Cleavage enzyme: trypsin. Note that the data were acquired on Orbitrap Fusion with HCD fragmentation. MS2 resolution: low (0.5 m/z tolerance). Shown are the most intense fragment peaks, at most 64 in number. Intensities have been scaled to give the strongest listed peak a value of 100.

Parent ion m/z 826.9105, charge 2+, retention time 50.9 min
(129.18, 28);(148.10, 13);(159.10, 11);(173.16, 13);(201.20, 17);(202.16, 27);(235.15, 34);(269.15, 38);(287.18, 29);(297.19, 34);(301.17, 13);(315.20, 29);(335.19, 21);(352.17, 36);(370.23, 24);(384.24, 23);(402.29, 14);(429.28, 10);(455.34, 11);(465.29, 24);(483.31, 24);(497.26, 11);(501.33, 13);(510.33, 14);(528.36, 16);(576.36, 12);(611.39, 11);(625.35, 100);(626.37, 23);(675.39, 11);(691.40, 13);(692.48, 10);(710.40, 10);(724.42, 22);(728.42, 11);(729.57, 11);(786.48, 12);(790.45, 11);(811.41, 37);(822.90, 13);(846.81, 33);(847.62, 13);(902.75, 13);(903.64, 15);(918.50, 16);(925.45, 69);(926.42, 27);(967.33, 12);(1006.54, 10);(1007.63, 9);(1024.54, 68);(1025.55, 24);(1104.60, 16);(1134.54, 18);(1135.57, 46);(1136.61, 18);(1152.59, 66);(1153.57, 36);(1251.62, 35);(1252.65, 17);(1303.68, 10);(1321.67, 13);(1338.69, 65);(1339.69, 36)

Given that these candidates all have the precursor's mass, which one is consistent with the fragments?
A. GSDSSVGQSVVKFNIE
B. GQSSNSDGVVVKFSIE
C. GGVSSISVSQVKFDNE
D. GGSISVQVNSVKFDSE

GGSISVQVNSVKFDSE, option D. How many b and y ions match? 1 for A, 1 for B, 7 for C and 18 for D.

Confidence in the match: 99%
Ions assigned: [(148.10, "y(1)"), (202.16, "b(3)"), (235.15, "y(2)"), (287.18, "a(4)"), (297.19, "b(4)-H2O"), (315.20, "b(4)"), (384.24, "b(5)-H2O"), (402.29, "b(5)"), (483.31, "b(6)-H2O"), (497.26, "y(4)"), (501.33, "b(6)"), (611.39, "b(7)-H2O"), (625.35, "y(5)"), (710.40, "b(8)-H2O"), (724.42, "y(6)"), (728.42, "b(8)"), (811.41, "y(7)"), (925.45, "y(8)"), (926.42, "y(8) iso1"), (1006.54, "y(9)-H2O"), (1024.54, "y(9)"), (1025.55, "y(9) iso1"), (1134.54, "y(10)-H2O"), (1135.57, "y(10)-NH3"), (1136.61, "y(10)-NH3 iso1"), (1152.59, "y(10)"), (1153.57, "y(10) iso1"), (1251.62, "y(11)"), (1252.65, "y(11) iso1"), (1303.68, "b(13)"), (1321.67, "y(12)-NH3"), (1338.69, "y(12)"), (1339.69, "y(12) iso1")]